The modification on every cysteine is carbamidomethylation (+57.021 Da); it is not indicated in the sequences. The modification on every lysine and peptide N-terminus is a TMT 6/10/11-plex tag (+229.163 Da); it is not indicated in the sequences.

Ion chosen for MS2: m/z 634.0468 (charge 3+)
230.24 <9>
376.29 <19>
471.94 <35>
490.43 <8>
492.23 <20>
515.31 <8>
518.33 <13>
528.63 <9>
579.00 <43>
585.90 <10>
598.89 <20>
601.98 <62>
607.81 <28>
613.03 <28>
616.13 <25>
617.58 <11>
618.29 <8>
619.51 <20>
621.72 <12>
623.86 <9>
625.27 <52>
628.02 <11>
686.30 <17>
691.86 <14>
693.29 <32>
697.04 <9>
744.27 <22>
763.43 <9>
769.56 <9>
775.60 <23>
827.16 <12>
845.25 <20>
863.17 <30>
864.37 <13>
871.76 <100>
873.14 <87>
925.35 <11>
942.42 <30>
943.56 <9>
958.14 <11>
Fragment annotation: 579.00 (y8++), 471.94 (y6++), 942.42 (y6), 744.27 (b6), 845.25 (b7 or y5), 691.86 (y10++), 518.33 (b4), 943.56 (y6 13C), 528.63 (y7++ or b9++)
Proposed peptides:
* GGSSPETLPSLLKR: 90%
Chemical formula: C78[13C]8H148N20[15N]2O25
Explained intensity: 21%
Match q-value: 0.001
Protein: Microtubule-actin cross-linking factor 1, isoforms 1/2/3/4/5 (MACF1, Q9UPN3)
Protein positions: 3911-3924
Observed mass: 1899.119 Da
Order not fixed by the main ion series: G1-S4, P5-E6, T7-L8, P9-R14

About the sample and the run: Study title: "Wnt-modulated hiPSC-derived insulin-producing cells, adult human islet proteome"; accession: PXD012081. Sample: Homo sapiens. Conditions of this sample: run type: fraction series; material: hiPSC-derived pancreatic endocrine cells and adult pancreatic islets (mixed in TMT pool); extract: basic pH reversed-phase peptide fraction. Proteolysis was carried out with trypsin. The instrument was Orbitrap Fusion, and the fragmentation method was CID. Fragment m/z values are accurate only to about 0.5.